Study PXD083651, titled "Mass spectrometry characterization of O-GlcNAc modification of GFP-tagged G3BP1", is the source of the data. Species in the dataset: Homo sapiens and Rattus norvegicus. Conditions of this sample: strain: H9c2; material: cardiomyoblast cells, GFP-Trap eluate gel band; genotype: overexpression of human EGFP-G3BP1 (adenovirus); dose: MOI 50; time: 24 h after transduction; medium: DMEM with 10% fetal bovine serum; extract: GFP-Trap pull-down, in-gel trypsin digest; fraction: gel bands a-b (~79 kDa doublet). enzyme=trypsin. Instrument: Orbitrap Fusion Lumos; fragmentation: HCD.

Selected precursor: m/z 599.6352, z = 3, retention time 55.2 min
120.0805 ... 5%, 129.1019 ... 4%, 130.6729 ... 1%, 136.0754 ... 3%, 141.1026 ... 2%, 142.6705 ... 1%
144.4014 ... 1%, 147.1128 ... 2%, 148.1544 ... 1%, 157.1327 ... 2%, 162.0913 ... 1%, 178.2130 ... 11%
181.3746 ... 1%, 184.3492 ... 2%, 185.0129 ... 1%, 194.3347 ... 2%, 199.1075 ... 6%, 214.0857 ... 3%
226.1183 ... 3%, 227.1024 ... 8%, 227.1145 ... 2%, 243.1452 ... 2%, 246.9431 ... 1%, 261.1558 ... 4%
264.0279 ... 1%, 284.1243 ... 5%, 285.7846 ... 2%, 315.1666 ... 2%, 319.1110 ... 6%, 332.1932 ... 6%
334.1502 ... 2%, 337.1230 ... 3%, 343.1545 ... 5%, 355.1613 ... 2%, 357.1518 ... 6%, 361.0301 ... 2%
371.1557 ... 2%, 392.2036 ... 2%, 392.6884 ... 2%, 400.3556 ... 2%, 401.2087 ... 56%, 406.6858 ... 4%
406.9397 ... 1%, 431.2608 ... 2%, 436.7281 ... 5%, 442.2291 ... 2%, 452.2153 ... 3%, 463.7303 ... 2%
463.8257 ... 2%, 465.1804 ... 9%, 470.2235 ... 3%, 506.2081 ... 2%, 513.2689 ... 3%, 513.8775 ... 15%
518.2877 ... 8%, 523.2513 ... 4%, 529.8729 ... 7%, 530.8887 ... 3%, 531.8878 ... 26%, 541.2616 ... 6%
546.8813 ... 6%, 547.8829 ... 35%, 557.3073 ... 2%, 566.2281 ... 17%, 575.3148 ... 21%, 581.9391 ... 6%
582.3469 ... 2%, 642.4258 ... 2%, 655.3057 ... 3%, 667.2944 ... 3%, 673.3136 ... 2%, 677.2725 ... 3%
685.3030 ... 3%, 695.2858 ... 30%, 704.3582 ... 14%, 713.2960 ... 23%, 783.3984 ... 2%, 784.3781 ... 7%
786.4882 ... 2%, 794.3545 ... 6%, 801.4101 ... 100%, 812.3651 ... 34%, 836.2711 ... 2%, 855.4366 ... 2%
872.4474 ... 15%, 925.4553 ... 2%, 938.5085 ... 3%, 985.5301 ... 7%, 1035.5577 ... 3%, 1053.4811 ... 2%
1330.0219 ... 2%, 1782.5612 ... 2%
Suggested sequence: [Acetyl]-FM[Oxidation]QTFVLAPEGSVANK
Estimated probability: 90%
Formula: C81H125N19O25S
Theoretical neutral mass: 1795.8815 Da
Mass error: +1.3 ppm
Intensity explained: 66%
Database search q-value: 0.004
Order taken from the database: F1-M2, G11-S12
Assigned peaks: 801.4101 = y8, 401.2087 = y8²⁺, 812.3651 = b6, 695.2858 = b5-H2O, 713.2960 = b5, 575.3148 = y6, 566.2281 = b4, 872.4474 = y9, 704.3582 = y7, 465.1804 = b3, 227.1024 = internal-PE, 784.3781 = y8-NH3, 985.5301 = y10, 199.1075 = internal-PE-CO, 319.1110 = b2-H2O, 541.2616 = internal-PEGSVA, 332.1932 = y3, 794.3545 = b6-H2O, 120.0805 = immonium F, 284.1243 = internal-PEG, 436.7281 = y9²⁺, 129.1019 = y1-H2O, 261.1558 = y2, 685.3030 = a5, 337.1230 = b2, 470.2235 = internal-PEGSV, 431.2608 = y4, 315.1666 = y3-NH3, 147.1128 = y1, 783.3984 = y8-H2O, 392.2036 = y8-H2O²⁺, 243.1452 = y2-H2O, 371.1557 = internal-PEGS, 557.3073 = y6-H2O, 925.4553 = b7, 355.1613 = internal-APEG, 162.0913 = a1